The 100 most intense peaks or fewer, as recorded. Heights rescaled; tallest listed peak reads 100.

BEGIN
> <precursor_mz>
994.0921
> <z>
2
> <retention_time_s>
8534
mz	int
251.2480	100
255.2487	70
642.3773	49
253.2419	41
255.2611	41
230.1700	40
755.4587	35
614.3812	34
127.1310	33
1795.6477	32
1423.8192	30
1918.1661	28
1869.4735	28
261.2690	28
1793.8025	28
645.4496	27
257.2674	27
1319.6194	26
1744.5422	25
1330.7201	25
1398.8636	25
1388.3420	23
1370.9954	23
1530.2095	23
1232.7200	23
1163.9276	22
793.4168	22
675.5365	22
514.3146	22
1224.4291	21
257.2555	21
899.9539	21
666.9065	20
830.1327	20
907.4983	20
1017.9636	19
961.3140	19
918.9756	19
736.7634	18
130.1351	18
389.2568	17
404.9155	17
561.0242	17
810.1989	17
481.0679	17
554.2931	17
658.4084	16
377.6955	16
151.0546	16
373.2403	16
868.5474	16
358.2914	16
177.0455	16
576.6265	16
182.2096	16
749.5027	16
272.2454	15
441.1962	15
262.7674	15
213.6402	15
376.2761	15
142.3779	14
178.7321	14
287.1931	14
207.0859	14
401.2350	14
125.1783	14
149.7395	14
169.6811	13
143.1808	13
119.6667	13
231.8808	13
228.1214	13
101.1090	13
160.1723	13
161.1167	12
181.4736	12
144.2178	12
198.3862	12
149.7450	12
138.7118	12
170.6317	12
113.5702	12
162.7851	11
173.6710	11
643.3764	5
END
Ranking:
* [+229.1629]-GNLQLLQSC[+57.0215]VGVLK[+229.1629] (probable)
Modified residues: a TMT 6/10/11-plex tag on the N-terminus, carbamidomethylation on C9 and a TMT 6/10/11-plex tag on K14; Chemical formula: C82[13C]8H157N21[15N]2O24S; Calculated mass: 1986.1702 Da; Mass error: -0.3 ppm; Matched intensity: 20%; Backbone bonds with an ion: 8 of 13; Neutral mass: 1986.170 Da; Order not shown by the fragments: Q7-V10, G11-L13
Fragment matches: 127.1310 reporter ion, 130.1351 reporter ion, 230.1700 cleaved tag, 287.1931 b1, 373.2403 a2, 376.2761 y1, 401.2350 b2, 514.3146 b3, 614.3812 a4, 642.3773 b4, 643.3764 b4 M+1, 645.4496 y4, 755.4587 b5, 868.5474 b6, 1232.7200 y9

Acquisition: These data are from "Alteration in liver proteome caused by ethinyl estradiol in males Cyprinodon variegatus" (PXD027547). The sample under study is from Cyprinodon variegatus. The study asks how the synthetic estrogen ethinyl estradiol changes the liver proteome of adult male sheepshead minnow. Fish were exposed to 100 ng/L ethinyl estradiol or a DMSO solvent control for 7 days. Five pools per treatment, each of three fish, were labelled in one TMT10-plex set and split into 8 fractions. Experimental condition: run type: fraction series; material: liver; sex: male; TMT mix: 5 ethinyl estradiol 100 ng/L pools and 5 solvent control (DMSO) pools; time: 7 days exposure. Digestion was done with trypsin. The mass spectrometer used for acquisition was LTQ Orbitrap Elite.